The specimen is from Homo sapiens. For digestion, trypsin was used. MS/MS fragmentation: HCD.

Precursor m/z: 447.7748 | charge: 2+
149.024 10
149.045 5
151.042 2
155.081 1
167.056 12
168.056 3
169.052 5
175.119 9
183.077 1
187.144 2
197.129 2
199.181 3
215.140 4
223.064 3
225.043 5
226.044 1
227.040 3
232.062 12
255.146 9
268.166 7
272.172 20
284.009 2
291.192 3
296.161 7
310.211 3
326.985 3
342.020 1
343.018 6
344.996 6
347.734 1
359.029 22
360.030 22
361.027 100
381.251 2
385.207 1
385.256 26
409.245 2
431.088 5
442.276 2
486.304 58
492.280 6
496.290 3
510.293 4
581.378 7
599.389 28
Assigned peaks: y1 = 175.119; y2 = 272.172; y3 = 385.256; y4 = 486.304; y5 = 599.389; b2 = 183.077; b3 = 296.161; b4 = 409.245; b5 = 510.293; y2-NH3 = 255.146; y5-H2O = 581.378; y5-H2O++ = 291.192; y6-H2O++ = 347.734; b5-H2O = 492.280; a2 = 155.081; a3 = 268.166; a4 = 381.251; int. LT-CO = 187.144; int. LT-H2O = 197.129; int. LT = 215.140
Assignment: [-17.0265]-QAILTLPR
Assignment confidence: 99%
Mods: cyclisation to pyroglutamate on the N-terminus; Formula: C41H71N11O11; Error: +1.8 ppm; Intensity explained: 46%; Cleavages seen: 6 of 7; Protein match: Cas scaffolding protein family member 4 (CASS4, Q9NQ75); Measured neutral mass: 893.535 Da